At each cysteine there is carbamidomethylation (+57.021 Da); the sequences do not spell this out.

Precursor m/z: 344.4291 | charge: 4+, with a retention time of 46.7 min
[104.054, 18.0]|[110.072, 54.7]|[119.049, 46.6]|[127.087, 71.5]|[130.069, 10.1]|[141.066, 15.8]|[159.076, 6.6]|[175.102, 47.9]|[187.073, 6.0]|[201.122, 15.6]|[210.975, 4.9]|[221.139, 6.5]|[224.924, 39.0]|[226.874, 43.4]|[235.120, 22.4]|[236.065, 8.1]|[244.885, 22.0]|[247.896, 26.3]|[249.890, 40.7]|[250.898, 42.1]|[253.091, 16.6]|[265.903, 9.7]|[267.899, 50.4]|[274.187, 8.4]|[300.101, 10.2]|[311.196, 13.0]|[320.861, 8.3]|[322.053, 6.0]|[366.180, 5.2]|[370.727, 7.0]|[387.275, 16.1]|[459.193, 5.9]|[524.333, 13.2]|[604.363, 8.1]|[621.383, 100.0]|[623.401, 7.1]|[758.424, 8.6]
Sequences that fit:
- AMADLDHPHIVR - fairly high, 90%
PTMs: none | Chemical formula: C59H95N19O17S | Theoretical neutral mass: 1373.6874 Da | Bond coverage: 4 of 11 | Protein match: Serine/threonine-protein kinase StkP (stkP, Q97PA9) | Precursor neutral mass: 1373.687 Da | Order not fixed by the main ion series: A1-H7, V11-R12
Interpreted peaks: 104.054 is M immonium | 110.072 is H immonium | 274.187 is y2 | 311.196 is y5++ | 366.180 is internal LDH | 387.275 is y3 | 524.333 is y4 | 604.363 is y5-NH3 | 621.383 is y5

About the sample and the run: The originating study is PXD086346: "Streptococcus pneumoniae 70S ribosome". The sample under study is from Streptococcus pneumoniae TIGR4. Experimental condition: strain: TIGR4; material: purified 70S ribosome; genotype: wild type; extract: in-gel trypsin digest, three gel slices. Digested with trypsin. Source instrument: Q Exactive HF.